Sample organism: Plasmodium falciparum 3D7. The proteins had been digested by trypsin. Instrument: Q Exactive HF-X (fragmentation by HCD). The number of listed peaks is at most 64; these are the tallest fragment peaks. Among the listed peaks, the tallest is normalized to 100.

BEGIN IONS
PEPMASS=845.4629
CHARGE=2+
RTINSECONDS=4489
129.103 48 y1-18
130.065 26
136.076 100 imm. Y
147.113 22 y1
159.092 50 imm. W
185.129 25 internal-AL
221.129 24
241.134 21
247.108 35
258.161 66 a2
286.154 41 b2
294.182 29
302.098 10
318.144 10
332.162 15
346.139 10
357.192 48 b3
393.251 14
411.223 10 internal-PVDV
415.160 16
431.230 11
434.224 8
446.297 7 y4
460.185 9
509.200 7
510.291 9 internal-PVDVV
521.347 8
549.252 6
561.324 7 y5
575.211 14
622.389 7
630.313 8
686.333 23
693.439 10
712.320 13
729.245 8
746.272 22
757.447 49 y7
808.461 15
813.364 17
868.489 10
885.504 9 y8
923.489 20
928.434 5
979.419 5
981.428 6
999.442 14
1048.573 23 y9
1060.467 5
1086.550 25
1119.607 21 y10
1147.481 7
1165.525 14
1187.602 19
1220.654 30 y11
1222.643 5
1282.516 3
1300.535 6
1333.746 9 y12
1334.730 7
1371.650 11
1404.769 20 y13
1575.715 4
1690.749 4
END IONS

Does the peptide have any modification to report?
Negative.

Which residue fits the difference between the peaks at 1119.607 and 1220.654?
The spacing of 101.047 matches threonine (T), whose residue mass is 101.048.

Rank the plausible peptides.
1. WVALTAYQPVDVVTK, 99%

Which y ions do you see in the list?
y1, y4, y5, y7, y8, y9, y10, y11, y12 and y13.

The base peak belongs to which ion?
The peak at m/z 136.076 comes from imm. Y, that is, the immonium ion of tyrosine.